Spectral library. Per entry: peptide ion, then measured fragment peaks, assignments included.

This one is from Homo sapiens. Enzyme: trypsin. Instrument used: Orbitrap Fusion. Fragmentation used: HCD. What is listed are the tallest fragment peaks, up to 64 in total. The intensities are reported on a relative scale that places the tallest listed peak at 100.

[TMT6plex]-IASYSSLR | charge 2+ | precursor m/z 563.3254
120.081|2,136.075|3 (immonium Y),158.092|7 (y1-NH3+),173.149|2,175.099|3
175.118|55 (y1+),175.155|3,183.149|12,188.159|3,211.143|5
226.250|4,226.280|10,230.170|45 (tag ion),248.182|2,271.176|4 (y2-NH3+)
288.202|2 (y2+),298.186|6,301.245|3,315.258|3 (a1+),322.186|3
329.240|2,343.254|4 (b1+),349.243|41,367.243|5,368.227|10
376.275|5,377.236|8,383.241|3,385.255|100,414.292|3 (b2+)
436.213|4,460.275|2,487.324|3,500.282|7,528.758|2
529.255|3,530.804|27,531.821|4,555.291|3,561.320|4
570.277|2,578.351|2,604.365|4,609.298|2,676.347|62
725.333|3,732.428|3,733.420|2,740.349|11,751.428|2 (b5+)
773.401|3,783.392|6 (y7+),803.415|2,858.484|2,859.475|2
886.478|3,902.474|4,903.482|9,904.491|9,906.487|7
967.509|5,968.520|9,969.529|11,971.531|5
How sure: 98%

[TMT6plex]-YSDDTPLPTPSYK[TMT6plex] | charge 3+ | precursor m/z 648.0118
120.081|7,136.076|6 (immonium Y),171.113|7,175.155|6,188.159|10
226.276|26,230.170|100 (tag ion),237.167|8,248.180|8,273.213|6
316.203|13,318.212|6,345.196|29,362.215|10 (y4++),376.276|35 (y1+)
430.289|6,437.790|21,451.787|33,458.281|12,473.327|98
539.338|12 (y2+),542.860|16,545.320|8,552.316|11,556.855|11
562.334|7,585.374|18,587.373|26,606.885|18,620.384|6
620.890|19,626.368|12 (y3+),641.735|9,677.427|15,696.356|19
700.453|6,710.319|22 (b4+),720.963|6,723.424|18 (y4+),734.460|22
741.977|7,745.446|10,747.447|9,771.486|8,783.373|7 (a5+)
793.361|8 (b5-H2O+),796.378|6,798.513|7,811.359|19 (b5+),828.515|18
849.380|10,856.532|8,883.540|7,891.554|7,892.051|21
892.550|42,902.567|10,921.523|7 (y6+),993.503|7 (a7+),1021.507|7 (b7+)
1038.648|24,1240.759|7,1468.895|8,1627.945|7
How sure: 99%